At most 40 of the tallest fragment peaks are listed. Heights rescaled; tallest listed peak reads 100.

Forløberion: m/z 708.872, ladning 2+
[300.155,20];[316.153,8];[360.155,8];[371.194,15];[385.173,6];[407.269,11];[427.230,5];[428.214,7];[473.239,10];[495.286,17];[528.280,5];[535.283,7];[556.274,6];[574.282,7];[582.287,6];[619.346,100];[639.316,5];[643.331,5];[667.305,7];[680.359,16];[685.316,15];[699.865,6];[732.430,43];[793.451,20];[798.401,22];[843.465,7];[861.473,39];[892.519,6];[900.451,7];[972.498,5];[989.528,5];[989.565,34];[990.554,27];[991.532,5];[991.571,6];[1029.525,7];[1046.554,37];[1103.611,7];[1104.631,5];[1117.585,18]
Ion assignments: 300.155 is b3, 371.194 is b4, 407.269 is y3, 428.214 is b5, 473.239 is int. VPEF, 528.280 is a6, 556.274 is b6, 643.331 is y12-18(2+), 667.305 is b7-18, 685.316 is b7, 699.865 is precursor-18(2+), 732.430 is y6, 843.465 is y7-18, 861.473 is y7, 972.498 is y8-17, 989.528 is y8, 1029.525 is y9-17, 1046.554 is y9, 1117.585 is y10
Ranked matches: {"LGEAGQEVPEFLK": 0.98}
Formula: C64H101N15O21 | Theoretical neutral mass: 1415.7296 Da | Share of listed intensity explained: 45% | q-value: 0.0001 | Observed mass: 1415.729 Da | Order not fixed by the main ion series: L1-E3, V8-E10, F11-K13

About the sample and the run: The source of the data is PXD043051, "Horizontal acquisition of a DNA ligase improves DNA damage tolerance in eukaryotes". Sample: Adineta vaga. Conditions of this sample: material: whole animal soluble protein extract. The digestion used trypsin. Instrument of acquisition: timsTOF Pro.